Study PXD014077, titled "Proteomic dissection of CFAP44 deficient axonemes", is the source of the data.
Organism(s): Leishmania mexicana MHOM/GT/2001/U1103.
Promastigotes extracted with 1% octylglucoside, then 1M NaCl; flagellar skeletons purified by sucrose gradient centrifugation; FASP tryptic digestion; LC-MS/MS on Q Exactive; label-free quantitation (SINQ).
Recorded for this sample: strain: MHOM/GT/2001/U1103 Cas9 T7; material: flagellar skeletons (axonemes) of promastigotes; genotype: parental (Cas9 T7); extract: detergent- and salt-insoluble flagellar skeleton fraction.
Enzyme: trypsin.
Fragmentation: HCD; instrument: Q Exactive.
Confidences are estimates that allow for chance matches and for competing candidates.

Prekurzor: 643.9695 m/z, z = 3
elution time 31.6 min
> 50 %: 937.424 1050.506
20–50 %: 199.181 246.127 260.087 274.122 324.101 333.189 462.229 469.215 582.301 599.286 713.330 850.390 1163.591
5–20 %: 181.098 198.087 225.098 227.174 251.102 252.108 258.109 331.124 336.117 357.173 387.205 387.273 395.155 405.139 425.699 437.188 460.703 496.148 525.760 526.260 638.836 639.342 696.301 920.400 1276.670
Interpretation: ASGDYC(+57.02)IIISHNHETGR, 0.99
Calculated monoisotopic mass: 1928.8799 Da
Mass error: +3.5 ppm
Share of listed intensity explained: 91%
Backbone bonds with an ion: 10 of 16
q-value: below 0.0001
Protein match: Putative 60S ribosomal protein L2 (LMXM_31_3900, E9B3G8)
Location: 129-145
Protein's organism: Leishmania mexicana
Neutral mass: 1928.887 Da
Peak assignments:
198.09  b3-H2O
199.18  int. II-CO
225.10  int. SH
227.17  int. II
246.13  int. C(+57.02)I-CO
252.11  int. HN
260.09  int. SGD
274.12  int. C(+57.02)I
324.10  int. YC(+57.02)
331.12  b4
333.19  y3
336.12  int. GDY
357.17  y6++
387.21  int. C(+57.02)II
425.70  y7++
437.19  int. YC(+57.02)I
460.70  y8-NH3++
462.23  y4
469.22  y8++
496.15  int. GDYC(+57.02)
525.76  y9++
526.26  y9++ 13C
582.30  y10++
599.29  y5
638.84  y11++
639.34  y11++ 13C
696.30  y6-NH3
713.33  y6
850.39  y7
920.40  y8-NH3
937.42  y8
1050.51  y9
1163.59  y10
1276.67  y11